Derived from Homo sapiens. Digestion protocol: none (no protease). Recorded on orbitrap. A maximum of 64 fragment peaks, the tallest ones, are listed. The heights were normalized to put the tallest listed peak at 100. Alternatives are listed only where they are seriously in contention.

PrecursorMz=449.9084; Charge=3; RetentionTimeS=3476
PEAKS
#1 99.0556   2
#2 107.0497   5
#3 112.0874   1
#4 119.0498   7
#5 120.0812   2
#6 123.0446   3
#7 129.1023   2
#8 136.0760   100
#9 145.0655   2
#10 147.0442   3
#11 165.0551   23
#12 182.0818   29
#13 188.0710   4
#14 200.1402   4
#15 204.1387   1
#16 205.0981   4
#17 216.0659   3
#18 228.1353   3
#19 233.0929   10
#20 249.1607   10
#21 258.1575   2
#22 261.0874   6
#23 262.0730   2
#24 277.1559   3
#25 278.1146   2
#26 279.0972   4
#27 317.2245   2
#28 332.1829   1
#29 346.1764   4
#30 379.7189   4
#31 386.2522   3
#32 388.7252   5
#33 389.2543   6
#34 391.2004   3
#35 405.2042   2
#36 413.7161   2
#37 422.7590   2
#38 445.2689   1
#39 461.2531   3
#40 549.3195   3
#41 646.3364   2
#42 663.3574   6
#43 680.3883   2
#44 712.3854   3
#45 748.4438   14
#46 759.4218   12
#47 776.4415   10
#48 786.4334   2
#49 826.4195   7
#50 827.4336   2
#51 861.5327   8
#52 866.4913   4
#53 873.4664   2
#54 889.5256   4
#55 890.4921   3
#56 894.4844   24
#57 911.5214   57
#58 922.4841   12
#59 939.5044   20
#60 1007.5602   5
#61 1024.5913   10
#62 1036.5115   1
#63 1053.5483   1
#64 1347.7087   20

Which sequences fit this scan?
RTKYNLYLNY [0.99]

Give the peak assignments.
112.0874  R-NH3 immonium
136.0760  Y immonium
182.0818  y1
200.1402  NL-CO internal
228.1353  NL internal
249.1607  LY-CO internal
258.1575  b2
277.1559  LY internal
278.1146  y2-H2O
279.0972  y2-NH3
332.1829  b5++
379.7189  b6-H2O++
386.2522  b3
388.7252  b6++
391.2004  y3-H2O
461.2531  b7-H2O++
549.3195  b4
646.3364  b5-NH3
663.3574  b5
748.4438  a6
759.4218  b6-NH3
776.4415  b6
922.4841  b7-NH3
939.5044  b7
1347.7087  p

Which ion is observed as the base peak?
The signal at m/z 136.0760 corresponds to Y immonium, namely the immonium ion of tyrosine.

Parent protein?
Something about silencing protein 10 (UTP3, Q9NQZ2), residues 266 to 275.

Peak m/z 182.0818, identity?
The peak at m/z 182.0818 is y1: the last residue (Y), charge 1+.